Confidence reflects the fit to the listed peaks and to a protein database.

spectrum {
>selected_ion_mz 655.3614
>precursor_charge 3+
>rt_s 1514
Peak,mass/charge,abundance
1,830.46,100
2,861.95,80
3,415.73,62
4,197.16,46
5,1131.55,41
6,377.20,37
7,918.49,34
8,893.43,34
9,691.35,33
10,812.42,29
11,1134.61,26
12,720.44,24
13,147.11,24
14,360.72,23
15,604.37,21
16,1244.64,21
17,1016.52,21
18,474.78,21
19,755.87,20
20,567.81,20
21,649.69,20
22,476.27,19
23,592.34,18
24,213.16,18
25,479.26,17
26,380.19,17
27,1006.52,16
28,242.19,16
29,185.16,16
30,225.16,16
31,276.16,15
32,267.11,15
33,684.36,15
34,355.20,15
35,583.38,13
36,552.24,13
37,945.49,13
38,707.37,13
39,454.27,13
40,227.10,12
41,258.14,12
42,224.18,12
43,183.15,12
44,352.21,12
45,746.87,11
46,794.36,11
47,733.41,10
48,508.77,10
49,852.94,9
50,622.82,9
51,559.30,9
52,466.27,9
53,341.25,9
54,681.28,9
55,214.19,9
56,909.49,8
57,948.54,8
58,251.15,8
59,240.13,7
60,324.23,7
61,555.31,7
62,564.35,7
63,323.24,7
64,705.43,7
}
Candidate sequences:
1. KIVIEHLDADPEKVTEK, probability 99%
Mods: none; Molecular formula: C87H146N22O29; Theoretical neutral mass: 1963.0626 Da; Mass error: -0.1 ppm; Explained intensity: 85%; Bonds covered: 16 of 16; Source protein: Acyl carrier protein (acpP, B8GVP4); Species: Caulobacter vibrioides; Order taken from the database: none
Ion assignments: y(1) (147.11); int(IV-28) (185.16); int(IV) (213.16); a(2) (214.19); b(2)-18 (224.18); b(2)-17 (225.16); int(PE) (227.10); b(2) (242.19); int(HL) (251.15); y(2)-18 (258.14); int(EH) (267.11); y(2) (276.16); b(3)-18 (323.24); b(3)-17 (324.23); b(3) (341.25); b(6)-17^2 (352.21); int(PEK) (355.20); b(6)^2 (360.72); y(3) (377.20); int(IEH) (380.19); y(7)^2 (415.73); int(PEKV) (454.27); b(8)-17^2 (466.27); b(8)^2 (474.78); y(4) (476.27); int(VIEH) (479.26); y(9)^2 (508.77); int(PEKVT) (555.31); b(10)-17^2 (559.30); b(10)^2 (567.81); b(5) (583.38); y(5) (604.37); y(11)^2 (622.82); prec-17^3 (649.69); int(PEKVTE) (684.36); y(12)^2 (691.35); b(6) (720.44); y(6) (733.41); y(13)-18^2 (746.87); y(13)^2 (755.87); y(14)^2 (812.42); y(7) (830.46); y(15)-18^2 (852.94); y(15)^2 (861.95); b(16)^2 (909.49); y(16)^2 (918.49); y(8) (945.49); b(8) (948.54); y(9) (1016.52); y(10) (1131.55); b(10) (1134.61); y(11) (1244.64)

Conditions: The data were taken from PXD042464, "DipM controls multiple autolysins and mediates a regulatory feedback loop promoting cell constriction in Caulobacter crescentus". The biological source of the sample is Caulobacter vibrioides. Recorded for this sample: strain: NA1000 derivative; material: cells; extract: anti-FLAG co-immunoprecipitation after formaldehyde crosslinking. Peptides were produced with trypsin as the protease. MS instrument: Q Exactive Plus | fragmentation: HCD.